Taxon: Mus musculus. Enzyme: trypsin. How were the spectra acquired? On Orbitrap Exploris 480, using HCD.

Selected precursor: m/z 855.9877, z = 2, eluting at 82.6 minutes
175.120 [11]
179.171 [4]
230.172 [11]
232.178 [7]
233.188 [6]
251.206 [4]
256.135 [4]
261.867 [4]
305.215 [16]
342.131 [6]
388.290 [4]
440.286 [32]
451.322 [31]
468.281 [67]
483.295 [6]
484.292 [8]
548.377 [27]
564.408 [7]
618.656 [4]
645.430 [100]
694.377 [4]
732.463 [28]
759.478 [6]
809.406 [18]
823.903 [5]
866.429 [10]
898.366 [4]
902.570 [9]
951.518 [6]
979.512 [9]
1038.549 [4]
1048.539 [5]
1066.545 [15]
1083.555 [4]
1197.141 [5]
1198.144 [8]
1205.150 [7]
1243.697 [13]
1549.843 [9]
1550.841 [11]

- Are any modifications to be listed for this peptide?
  The answer is yes: a TMTpro tag on the N-terminus and a TMTpro tag on K10.

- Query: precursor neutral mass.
  The expression (m/z − 1.00728) × 2 evaluates to 1709.961 Da.

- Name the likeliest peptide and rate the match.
  [TMTpro]-YPEDGLSPPK[TMTpro]
Confidence: very high, 99%

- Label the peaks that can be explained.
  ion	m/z
intact tag	305.215
internal PED	342.131
a1	440.286
y1	451.322
b1	468.281
y2	548.377
y3	645.430
b3	694.377
y4	732.463
b4	809.406
b5	866.429
y6	902.570
a6	951.518
b6	979.512
a7	1038.549
b7-18	1048.539
b7	1066.545
y9	1243.697

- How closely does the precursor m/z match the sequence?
  By calculation the m/z is 855.9815, which means an error of +7.2 ppm.